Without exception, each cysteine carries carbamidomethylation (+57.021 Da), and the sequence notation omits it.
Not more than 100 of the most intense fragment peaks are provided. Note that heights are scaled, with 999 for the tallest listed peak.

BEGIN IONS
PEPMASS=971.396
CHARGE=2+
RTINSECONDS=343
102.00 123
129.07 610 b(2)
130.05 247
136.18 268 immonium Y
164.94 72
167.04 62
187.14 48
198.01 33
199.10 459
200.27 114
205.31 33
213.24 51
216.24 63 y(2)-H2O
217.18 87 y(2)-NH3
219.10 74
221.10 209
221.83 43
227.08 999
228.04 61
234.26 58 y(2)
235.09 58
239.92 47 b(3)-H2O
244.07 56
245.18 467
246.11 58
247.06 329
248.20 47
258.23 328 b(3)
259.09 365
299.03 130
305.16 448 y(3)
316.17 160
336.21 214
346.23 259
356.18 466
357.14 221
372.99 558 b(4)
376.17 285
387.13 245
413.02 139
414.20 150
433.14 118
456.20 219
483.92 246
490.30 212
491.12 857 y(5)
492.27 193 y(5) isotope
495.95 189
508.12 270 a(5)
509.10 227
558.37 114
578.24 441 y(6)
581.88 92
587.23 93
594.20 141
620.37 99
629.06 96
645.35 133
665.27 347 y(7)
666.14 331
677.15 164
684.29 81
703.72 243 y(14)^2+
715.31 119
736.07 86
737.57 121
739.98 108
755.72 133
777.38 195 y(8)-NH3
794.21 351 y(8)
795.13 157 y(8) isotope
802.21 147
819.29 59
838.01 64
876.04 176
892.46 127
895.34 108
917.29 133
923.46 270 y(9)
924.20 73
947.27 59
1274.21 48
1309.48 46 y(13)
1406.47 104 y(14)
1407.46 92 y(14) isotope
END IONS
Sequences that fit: {"GAEDYPEEGAEESSGEASK": 0.99}
Elemental formula: C78H116N20O38 | Matched intensity: 37% | Backbone bonds with an ion: 12 of 18 | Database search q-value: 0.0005 | Observed mass: 1940.777 Da | Stretches of unproven order: G1-A2, E7-A10, G15-E16, S18-K19

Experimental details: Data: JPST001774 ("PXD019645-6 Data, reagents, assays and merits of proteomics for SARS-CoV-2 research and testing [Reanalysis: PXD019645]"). Proteins were subjected to digestion with trypsin. The mass spectrometer used for acquisition was Orbitrap Fusion Lumos. Fragment tolerance: 0.5 m/z.